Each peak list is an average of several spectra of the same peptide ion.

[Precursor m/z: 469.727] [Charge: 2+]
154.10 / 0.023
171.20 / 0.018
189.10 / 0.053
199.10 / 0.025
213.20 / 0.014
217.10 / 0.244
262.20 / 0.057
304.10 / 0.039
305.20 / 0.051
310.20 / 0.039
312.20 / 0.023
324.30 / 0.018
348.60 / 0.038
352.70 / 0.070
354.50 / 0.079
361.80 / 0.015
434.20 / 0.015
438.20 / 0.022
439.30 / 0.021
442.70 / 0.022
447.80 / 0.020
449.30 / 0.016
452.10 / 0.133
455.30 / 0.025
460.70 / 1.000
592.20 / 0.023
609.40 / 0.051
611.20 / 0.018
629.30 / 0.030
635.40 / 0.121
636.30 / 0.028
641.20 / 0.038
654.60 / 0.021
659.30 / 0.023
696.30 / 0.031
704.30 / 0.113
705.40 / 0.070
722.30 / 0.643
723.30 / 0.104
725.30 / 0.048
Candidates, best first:
  SESPVEYK 0.95
Formula: C41H63N9O16
Calculated mass: 937.4393 Da
Share of listed intensity explained: 71%
Source protein: Squalene epoxidase erg1 (erg1, Q9C1W3)
Location: 152-159
Annotation:
189.10	a2
199.10	b2-H2O
217.10	b2
304.10	b3
310.20	y2
460.70	parent-H2O++
629.30	b6
635.40	y5
636.30	y5 isotope
704.30	y6-H2O
722.30	y6
723.30	y6 isotope

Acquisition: Sample: Schizosaccharomyces pombe. Fragment ions were generated by CID. MS2 resolution: low (0.5 m/z tolerance).